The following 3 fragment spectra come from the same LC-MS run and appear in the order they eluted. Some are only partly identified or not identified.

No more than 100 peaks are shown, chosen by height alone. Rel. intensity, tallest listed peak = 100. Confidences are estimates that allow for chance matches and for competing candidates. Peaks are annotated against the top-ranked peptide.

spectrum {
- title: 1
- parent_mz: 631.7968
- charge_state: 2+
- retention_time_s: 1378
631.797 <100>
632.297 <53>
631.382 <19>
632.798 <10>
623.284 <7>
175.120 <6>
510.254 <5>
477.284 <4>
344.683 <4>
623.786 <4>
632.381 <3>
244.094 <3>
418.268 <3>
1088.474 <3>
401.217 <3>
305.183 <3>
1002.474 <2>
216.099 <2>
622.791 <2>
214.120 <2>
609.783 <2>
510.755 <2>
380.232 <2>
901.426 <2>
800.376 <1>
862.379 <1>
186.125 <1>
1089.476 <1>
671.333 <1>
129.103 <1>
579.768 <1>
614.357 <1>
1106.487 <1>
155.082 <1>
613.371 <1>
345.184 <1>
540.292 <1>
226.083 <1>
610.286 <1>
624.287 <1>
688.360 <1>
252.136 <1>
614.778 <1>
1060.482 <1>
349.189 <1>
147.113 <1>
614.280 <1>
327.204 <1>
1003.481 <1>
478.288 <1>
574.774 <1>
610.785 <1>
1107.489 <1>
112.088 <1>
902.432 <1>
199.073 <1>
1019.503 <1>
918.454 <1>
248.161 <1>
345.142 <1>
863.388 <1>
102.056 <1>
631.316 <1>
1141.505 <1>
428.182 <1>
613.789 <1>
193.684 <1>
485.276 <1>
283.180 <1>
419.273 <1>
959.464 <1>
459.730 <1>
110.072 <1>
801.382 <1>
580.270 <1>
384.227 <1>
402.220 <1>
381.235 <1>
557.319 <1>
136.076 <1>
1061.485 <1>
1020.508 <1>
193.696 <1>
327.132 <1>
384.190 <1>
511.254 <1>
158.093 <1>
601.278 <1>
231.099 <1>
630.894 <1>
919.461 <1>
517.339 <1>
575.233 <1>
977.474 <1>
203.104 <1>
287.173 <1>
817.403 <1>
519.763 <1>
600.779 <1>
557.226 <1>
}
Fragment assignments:
ion	m/z
E immonium	102.056
R-NH3 immonium	112.088
y1-NH3	158.093
y1	175.120
int(TT)	203.104
a2	216.099
b2-H2O	226.083
int(Q[Deamidated]T)	231.099
b2	244.094
b3-H2O	327.132
y5++	344.683
b3	345.142
y5++ isotope	345.184
y3-NH3	384.190
y3	401.217
y3 isotope	402.220
b4-H2O	428.182
y7++	459.730
y8++	510.254
y8++ isotope	510.755
y8++ 2nd isotope	511.254
y4-NH3	540.292
b5-H2O	557.226
y4	557.319
y9++	574.774
b5	575.233
precursor-H2O++	622.791
precursor-NH3++	623.284
precursor-NH3++ isotope	623.786
precursor-NH3++ 2nd isotope	624.287
precursor++	631.797
precursor++ isotope	632.297
precursor++ 2nd isotope	632.798
y5-NH3	671.333
y5	688.360
y6-NH3	800.376
y6-NH3 isotope	801.382
y6	817.403
b7	862.379
b7 isotope	863.388
y7-NH3	901.426
y7-NH3 isotope	902.432
y7	918.454
y7 isotope	919.461
y8-NH3	1002.474
y8-NH3 isotope	1003.481
y8	1019.503
y8 isotope	1020.508
a9	1060.482
a9 isotope	1061.485
b9	1088.474
b9 isotope	1089.476
Matches: {"NQ[Deamidated]TTEMRPER": 0.95, "N[Deamidated]QTTEMRPER": 0.05}
Chemical formula: C49H83N17O20S
Calculated mass: 1261.5721 Da
Matched intensity: 78%

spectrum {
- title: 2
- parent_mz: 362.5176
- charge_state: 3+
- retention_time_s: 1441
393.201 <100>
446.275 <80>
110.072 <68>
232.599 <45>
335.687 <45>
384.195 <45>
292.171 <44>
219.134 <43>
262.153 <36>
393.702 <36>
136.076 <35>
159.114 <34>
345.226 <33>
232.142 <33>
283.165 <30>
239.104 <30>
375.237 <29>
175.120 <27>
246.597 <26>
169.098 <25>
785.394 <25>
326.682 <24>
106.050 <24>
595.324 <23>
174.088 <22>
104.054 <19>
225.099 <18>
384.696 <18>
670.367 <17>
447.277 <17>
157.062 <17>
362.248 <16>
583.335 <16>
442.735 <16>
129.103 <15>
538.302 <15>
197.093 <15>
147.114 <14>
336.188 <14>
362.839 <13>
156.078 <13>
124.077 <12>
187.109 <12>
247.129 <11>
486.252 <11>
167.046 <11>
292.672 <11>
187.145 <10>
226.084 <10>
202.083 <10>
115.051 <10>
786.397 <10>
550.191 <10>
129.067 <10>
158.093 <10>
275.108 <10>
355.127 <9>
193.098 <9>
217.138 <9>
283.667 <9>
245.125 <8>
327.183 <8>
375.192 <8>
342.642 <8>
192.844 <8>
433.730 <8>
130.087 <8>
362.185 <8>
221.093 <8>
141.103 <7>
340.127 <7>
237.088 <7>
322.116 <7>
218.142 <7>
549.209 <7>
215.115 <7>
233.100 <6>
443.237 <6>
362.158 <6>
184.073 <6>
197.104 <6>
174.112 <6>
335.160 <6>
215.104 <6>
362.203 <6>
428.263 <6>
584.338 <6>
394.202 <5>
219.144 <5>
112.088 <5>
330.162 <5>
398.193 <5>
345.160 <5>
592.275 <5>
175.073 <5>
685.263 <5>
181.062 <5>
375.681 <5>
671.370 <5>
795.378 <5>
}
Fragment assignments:
ion	m/z
H immonium	110.072
R-NH3 immonium	112.088
y1-NH3	158.093
int(SV-CO)	159.114
int(SV-H2O)	169.098
a2	174.088
y1	175.120
b2-H2O	184.073
int(SV)	187.109
int(SH-CO)	197.104
b2	202.083
int(VN[Deamidated])	215.104
y2-NH3	215.115
int(SH)	225.099
y2	232.142
y5-H2O++	283.165
y5-H2O++ isotope	283.667
y5++	292.171
y5++ isotope	292.672
int(N[Deamidated]SH-H2O)	322.116
y6-H2O++	326.682
y6-H2O++ isotope	327.183
y6++	335.687
y6++ isotope	336.188
int(N[Deamidated]SH)	340.127
y3	345.226
y7-H2O++	384.195
y7-H2O++ isotope	384.696
y7++	393.201
y7++ isotope	393.702
y7++ 2nd isotope	394.202
y4-H2O	428.263
y8-H2O++	433.730
y8++	442.735
y8++ isotope	443.237
y4	446.275
y4 isotope	447.277
y9++	486.252
y5	583.335
y5 isotope	584.338
y6	670.367
y6 isotope	671.370
y7	785.394
y7 isotope	786.397
Matches: {"NSVN[Deamidated]SHTIGR": 0.99}
Chemical formula: C43H72N16O17
Calculated mass: 1084.5261 Da
Matched intensity: 57%

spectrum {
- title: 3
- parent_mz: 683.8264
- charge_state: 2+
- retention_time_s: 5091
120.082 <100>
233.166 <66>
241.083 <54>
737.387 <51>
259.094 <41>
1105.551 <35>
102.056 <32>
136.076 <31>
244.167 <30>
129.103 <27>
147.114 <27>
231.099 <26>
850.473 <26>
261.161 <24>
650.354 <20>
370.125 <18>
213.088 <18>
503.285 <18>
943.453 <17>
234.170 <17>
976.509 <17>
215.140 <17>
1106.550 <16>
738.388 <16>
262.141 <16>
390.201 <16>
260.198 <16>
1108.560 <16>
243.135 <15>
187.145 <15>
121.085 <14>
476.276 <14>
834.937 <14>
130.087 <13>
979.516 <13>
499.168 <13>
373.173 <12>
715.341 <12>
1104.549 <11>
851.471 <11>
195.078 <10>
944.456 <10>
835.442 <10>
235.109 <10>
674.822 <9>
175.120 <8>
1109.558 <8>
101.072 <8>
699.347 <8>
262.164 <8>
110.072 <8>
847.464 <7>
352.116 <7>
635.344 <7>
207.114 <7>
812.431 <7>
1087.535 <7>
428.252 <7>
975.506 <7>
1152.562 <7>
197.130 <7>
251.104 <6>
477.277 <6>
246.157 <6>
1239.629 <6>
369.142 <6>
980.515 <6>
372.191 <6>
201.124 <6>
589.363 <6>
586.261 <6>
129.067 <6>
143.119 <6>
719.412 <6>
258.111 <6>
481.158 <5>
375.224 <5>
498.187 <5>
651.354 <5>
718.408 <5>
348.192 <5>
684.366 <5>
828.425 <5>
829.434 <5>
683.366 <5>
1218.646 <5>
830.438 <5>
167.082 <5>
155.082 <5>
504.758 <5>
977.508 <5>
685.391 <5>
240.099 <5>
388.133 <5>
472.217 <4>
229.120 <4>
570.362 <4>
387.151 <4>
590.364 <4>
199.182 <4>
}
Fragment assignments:
ion	m/z
Q immonium	101.072
a1	102.056
F immonium	120.082
F immonium isotope	121.085
y1-H2O	129.103
y1-NH3	130.087
y1	147.114
int(LS)	201.124
int(SF-CO)	207.114
int(EL-CO)	215.140
a2	231.099
int(FL-CO)	233.166
int(FL-CO) isotope	234.170
int(SF)	235.109
b2-H2O	241.083
int(EL)	243.135
b2	259.094
int(FL)	261.161
y2	262.141
int(FL) isotope	262.164
int(LSF)	348.192
b3-H2O	370.125
y3-H2O	372.191
y3-NH3	373.173
b3	388.133
y3	390.201
b4-H2O	499.168
y4	503.285
y5	650.354
y5 isotope	651.354
precursor-H2O++	674.822
y6	737.387
y6 isotope	738.388
y7	850.473
y7 isotope	851.471
y8	979.516
y8 isotope	980.515
y9	1108.560
y9 isotope	1109.558
Matches: {"Q[Deamidated]EEELSFLQDK": 0.55, "QEEELSFLQDK selected as M+1": 0.45}

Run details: The sample originates from Homo sapiens. The sample: material: saliva; clinical group: healthy. Protease used: trypsin. Dissociation method: HCD.